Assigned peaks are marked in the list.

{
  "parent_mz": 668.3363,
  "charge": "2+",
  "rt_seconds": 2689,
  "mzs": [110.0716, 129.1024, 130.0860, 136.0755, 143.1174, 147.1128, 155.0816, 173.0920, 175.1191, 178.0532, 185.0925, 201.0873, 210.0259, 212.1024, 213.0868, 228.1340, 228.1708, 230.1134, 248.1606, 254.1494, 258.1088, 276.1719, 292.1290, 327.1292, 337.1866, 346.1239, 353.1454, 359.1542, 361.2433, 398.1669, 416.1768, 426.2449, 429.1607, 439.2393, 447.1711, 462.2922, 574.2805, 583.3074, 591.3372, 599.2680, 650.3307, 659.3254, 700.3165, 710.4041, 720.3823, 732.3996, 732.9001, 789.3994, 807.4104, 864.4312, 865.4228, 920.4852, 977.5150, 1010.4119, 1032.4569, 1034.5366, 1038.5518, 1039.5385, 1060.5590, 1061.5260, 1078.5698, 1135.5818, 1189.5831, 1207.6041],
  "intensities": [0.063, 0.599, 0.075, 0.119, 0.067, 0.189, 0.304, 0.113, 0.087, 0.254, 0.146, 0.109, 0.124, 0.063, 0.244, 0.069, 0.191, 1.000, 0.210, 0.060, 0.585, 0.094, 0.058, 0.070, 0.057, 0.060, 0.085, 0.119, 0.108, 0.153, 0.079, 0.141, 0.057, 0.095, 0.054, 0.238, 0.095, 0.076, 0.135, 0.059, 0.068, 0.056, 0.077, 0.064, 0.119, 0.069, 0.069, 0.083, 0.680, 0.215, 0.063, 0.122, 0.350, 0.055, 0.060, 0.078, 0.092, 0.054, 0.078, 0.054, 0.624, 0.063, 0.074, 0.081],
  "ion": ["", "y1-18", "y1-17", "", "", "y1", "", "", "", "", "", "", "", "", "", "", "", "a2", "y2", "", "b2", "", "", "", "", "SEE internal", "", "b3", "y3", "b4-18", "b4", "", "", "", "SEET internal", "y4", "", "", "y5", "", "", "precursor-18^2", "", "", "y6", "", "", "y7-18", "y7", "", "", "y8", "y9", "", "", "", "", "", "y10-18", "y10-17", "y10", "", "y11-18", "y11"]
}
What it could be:
1. [+57.0215]-AETGISEETLTK (more likely than not)
2. AE[+57.0215]TGISEETLTK (less likely)
The fragments leave the site open.
Taxon: Tenebrio molitor | Observed mass: 1334.658 Da

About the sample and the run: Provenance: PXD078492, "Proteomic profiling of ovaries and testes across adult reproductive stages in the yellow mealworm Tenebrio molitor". The sample originates from Tenebrio molitor. Conditions of this sample: material: ovary; time: 1 days post-eclosion. The digesting enzyme was trypsin. Fragmentation by HCD; spectra measured on Q Exactive HF.